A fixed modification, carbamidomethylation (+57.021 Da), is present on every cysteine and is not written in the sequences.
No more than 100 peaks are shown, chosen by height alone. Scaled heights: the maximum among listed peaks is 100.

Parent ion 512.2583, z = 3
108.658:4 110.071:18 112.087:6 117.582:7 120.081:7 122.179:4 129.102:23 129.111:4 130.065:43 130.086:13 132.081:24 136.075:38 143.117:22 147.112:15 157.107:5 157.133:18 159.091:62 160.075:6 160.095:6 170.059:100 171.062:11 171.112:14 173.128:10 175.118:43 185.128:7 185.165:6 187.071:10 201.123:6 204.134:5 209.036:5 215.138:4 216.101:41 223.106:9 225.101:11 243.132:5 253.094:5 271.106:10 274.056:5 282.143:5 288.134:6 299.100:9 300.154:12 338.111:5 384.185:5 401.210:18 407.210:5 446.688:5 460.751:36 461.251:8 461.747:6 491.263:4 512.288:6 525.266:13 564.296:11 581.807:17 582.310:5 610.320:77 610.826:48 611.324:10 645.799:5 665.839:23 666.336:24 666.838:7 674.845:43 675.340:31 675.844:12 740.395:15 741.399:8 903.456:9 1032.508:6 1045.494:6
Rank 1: WEGLEYSLRPER (firm, 99%)
Formula: C69H103N19O21; Calculated monoisotopic mass: 1533.7576 Da; Precursor error: -2.9 ppm; Bond coverage: 7 of 11; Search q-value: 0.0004; Source protein: 3-isopropylmalate dehydrogenase (leuB, A0A0K2G8M7); Protein's organism: Nitrospira moscoviensis
Explained peaks: 112.087 (imm R-NH3); 129.111 (imm R); 136.075 (imm Y); 143.117 (int GL-CO); 157.107 (y1-H2O); 159.091 (imm W); 160.095 (imm W isotope); 171.112 (int GL); 173.128 (int SL-CO); 175.118 (y1); 187.071 (int EG); 201.123 (int SL); 215.138 (int LE-CO); 243.132 (int LE); 282.143 (int EGL-H2O); 288.134 (a2); 300.154 (int EGL); 384.185 (y3-NH3); 401.210 (y3); 460.751 (y7++); 461.251 (y7++ isotope); 525.266 (y8++); 581.807 (y9++); 582.310 (y9++ isotope); 610.320 (y10++); 610.826 (y10++ isotope); 611.324 (y10++ 2nd isotope); 665.839 (y11-H2O++); 666.336 (y11-NH3++); 666.838 (y11-NH3++ isotope); 674.845 (y11++); 675.340 (y11++ isotope); 675.844 (y11++ 2nd isotope); 740.395 (y6-NH3); 741.399 (y6-NH3 isotope); 903.456 (y7-NH3); 1032.508 (y8-NH3)

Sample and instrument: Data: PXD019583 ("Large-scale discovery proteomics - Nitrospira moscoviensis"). The biological material was derived from Nitrospira moscoviensis. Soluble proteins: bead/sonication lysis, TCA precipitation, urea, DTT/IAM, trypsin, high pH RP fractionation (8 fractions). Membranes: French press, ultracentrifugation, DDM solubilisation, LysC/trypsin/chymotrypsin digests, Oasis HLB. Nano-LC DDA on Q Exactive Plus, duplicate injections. Experimental condition: run type: fraction series; strain: M-1; genome: NZ_CP011801.1; material: cells; medium: NOB mineral salts medium with nitrite; setting: membrane bioreactor, steady state; extract: soluble protein fraction, high pH reversed-phase fractionated; fraction: high pH fraction 5. Proteins were digested with trypsin.